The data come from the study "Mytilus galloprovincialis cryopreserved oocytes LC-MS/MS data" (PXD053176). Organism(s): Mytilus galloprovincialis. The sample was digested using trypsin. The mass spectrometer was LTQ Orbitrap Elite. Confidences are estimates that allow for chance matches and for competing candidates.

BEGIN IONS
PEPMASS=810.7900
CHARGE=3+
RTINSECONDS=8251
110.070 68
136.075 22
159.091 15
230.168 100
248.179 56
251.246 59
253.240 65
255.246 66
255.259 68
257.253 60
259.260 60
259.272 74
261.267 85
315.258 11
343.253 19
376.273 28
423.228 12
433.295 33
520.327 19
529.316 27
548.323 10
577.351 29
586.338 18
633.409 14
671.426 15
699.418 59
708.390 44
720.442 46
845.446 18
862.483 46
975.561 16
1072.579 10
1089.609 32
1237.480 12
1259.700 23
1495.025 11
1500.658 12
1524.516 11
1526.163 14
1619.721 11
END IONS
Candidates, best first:
#1 (+229.16)-IADGIYLGGLGVQSHSLSGK(+229.16) (confidence 0.99)
Modifications: a TMT 6/10/11-plex tag on the N-terminus and a TMT 6/10/11-plex tag on K20; Monoisotopic mass: 2429.3684 Da; Cleavages seen: 13 of 19; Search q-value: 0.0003; Precursor neutral mass: 2429.348 Da; Residues whose order the peaks leave open: A2-D3, L10-V12, Q13-H15
Identified fragments:
110.070	imm H
136.075	imm Y
230.168	intact tag
315.258	a1
343.253	b1
376.273	y1
433.295	y2
520.327	y3
529.316	b3
586.338	b4
633.409	y4
671.426	a5
699.418	b5
720.442	y5
862.483	b6
975.561	b7
1072.579	y8
1089.609	b9